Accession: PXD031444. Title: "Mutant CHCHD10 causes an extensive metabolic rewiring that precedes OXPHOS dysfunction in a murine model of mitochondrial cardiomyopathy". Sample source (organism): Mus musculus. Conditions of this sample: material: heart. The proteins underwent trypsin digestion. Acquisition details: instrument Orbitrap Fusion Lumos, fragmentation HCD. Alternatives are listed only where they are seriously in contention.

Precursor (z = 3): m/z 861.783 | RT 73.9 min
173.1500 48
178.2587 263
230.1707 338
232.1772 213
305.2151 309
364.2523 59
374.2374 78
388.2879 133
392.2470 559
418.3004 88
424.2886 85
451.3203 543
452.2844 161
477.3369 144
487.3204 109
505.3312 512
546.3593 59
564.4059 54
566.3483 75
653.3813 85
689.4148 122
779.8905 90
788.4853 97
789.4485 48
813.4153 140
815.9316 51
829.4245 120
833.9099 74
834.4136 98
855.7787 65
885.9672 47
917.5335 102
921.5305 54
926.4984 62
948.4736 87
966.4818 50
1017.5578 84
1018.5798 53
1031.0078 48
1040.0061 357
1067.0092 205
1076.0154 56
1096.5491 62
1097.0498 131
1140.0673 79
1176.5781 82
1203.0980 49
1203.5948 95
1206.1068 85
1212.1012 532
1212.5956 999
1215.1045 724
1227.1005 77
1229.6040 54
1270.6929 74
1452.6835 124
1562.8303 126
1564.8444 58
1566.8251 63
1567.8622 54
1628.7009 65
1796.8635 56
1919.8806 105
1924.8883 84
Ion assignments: no assignments
Best candidate: no peptide assigned